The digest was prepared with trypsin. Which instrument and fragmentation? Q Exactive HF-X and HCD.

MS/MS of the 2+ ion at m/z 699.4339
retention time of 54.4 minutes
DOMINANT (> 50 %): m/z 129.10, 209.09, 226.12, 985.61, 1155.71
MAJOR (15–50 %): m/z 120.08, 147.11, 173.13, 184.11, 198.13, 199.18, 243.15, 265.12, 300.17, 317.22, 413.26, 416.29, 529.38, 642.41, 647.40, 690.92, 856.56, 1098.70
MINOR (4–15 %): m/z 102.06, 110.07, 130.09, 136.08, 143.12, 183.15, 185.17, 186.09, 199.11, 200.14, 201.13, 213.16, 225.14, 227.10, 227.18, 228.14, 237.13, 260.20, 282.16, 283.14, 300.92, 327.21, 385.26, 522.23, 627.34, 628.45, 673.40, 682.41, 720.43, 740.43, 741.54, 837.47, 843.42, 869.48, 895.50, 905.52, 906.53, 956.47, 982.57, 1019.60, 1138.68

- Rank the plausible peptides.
  NKGIEDLVLVGIK
Conf.: 0.99
Runners-up: nothing close

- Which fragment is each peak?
  102.06 (E immonium); 129.10 (y1-H2O+); 130.09 (y1-NH3+); 147.11 (y1+); 185.17 (LV-CO internal); 213.16 (LV internal); 225.14 (b2-H2O+); 226.12 (b2-NH3+); 243.15 (b2+); 260.20 (y2+); 282.16 (b3-H2O+); 283.14 (b3-NH3+); 300.17 (b3+); 317.22 (y3+); 385.26 (a4+); 413.26 (b4+); 416.29 (y4+); 529.38 (y5+); 628.45 (y6+); 642.41 (y12++); 690.92 (p-NH3++); 741.54 (y7+); 856.56 (y8+); 869.48 (b8+); 982.57 (b9+); 985.61 (y9+); 1098.70 (y10+); 1155.71 (y11+)

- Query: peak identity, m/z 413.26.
  What appears at m/z 413.26 is b4+, namely the first 4 residues (NKGI), charge 1+.

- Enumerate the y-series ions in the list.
  y1, y2, y3, y4, y5, y6, y7, y8, y9, y10, y11 and y12.

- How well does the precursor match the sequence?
  theoretical_mz=699.4218; error=+17.4 ppm.

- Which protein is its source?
  Bifunctional protein PyrR (pyrR, A0A4R9CFH5, Carnobacterium divergens), residues 31 to 43 (shared; other genes: 1).